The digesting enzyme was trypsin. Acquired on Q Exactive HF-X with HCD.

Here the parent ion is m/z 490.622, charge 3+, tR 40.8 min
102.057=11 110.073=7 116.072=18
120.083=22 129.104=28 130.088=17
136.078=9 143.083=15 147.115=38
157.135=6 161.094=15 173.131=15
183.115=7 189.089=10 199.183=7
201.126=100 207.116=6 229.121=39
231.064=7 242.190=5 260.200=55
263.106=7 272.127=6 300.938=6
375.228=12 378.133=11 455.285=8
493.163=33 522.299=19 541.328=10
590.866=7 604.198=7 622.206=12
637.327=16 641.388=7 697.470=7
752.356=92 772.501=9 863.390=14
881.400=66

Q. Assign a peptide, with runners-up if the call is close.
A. STTVTAHTNIALIK [near certain]

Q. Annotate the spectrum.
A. 147.115 y1 +K, 260.200 y2 +I, 772.501 y7, 455.285 y8++ +H, 541.328 y10++ +TA, 590.866 y11++ +V, 641.388 y12++ +T, 189.089 b2 +ST, 129.104 y1-H2O, 130.088 y1-NH3, 242.190 y2-H2O, 272.127 b3-H2O, 161.094 a2, 110.073 immonium H
Likely co-fragmented peptide: VEDDFDIK, 2+, precursor 490.74. Ions: 229.121 b2, 375.228 y3, 522.299 y4, 637.327 y5, 752.356 y6, 881.400 y7